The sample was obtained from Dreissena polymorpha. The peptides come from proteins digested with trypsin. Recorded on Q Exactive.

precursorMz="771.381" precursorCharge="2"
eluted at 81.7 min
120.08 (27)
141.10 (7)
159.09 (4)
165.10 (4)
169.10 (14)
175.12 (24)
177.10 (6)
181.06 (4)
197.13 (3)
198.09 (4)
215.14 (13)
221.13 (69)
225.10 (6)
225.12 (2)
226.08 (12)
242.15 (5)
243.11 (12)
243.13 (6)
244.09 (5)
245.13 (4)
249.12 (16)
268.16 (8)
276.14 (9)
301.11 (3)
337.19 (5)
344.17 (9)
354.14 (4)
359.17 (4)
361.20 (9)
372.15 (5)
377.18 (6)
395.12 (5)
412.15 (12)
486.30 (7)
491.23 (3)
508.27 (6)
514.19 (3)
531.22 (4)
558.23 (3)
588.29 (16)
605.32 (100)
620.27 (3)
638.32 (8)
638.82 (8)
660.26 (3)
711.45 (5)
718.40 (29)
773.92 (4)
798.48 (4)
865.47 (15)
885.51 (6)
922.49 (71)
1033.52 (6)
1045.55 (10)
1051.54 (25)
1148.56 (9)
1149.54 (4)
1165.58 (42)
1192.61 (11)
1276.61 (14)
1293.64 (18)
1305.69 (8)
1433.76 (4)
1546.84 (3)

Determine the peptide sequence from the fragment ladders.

A neutral mass of 1540.747 Da follows from the precursor at m/z 771.381 with charge 2+.

y fragments, read from the C-terminus, starting with one water and one proton (19.018):
y1 175.12: +156.10 = R
y2 361.20: +186.08 = W
y3 508.27: +147.07 = F
y4 605.32: +97.05 = P
y5 718.40: +113.08 = L/I
y6 865.47: +147.07 = F
y7 922.49: +57.02 = G
y8 1051.54: +129.05 = E
y9 1165.58: +114.04 = N
y10 1293.64: +128.06 = Q
Remainder from the last y ion to MH+: 248.11 = a gap, perhaps F + T

b ions in order from the N-terminus, measured from a proton (1.007):
b2 249.12: +248.11 = a gap, perhaps F + T
b3 377.18: +128.06 = Q
b5 620.27: +243.09 = a gap, perhaps D + Q, or E + N, or G + W

That gives <248.11>QNEGFLPFWR; these steps do not settle the rest. Read L as L or I.

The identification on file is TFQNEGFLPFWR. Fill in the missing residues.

TF accounts for the 248.11 gap (calc. 248.116).
Peptide mass: 1540.746 Da (calculated).

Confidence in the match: very strong
Ions assigned: 605.32 (y(4)), 922.49 (y(7)), 221.13 (a(2)), 1165.58 (y(9)), 718.40 (y(5)), 120.08 (immonium F), 1051.54 (y(8)), 175.12 (y(1)), 1293.64 (y(10)), 588.29 (y(4)-NH3), 249.12 (b(2)), 865.47 (y(6)), 1276.61 (y(10)-NH3), 226.08 (int NE-H2O), 243.11 (int QN), 361.20 (y(2)), 276.14 (int FQ), 1148.56 (y(9)-NH3), 344.17 (y(2)-NH3), 638.82 (y(10)-H2O++ M+1), 638.32 (y(10)-H2O++), 508.27 (y(3)), 377.18 (b(3)), 1033.52 (y(8)-H2O), 244.09 (int NE), 372.15 (int QNE), 245.13 (int PF), 159.09 (immonium W), 354.14 (int QNE-H2O), 359.17 (b(3)-H2O), 660.26 (b(6)-NH3), 620.27 (b(5)), 301.11 (int NEG)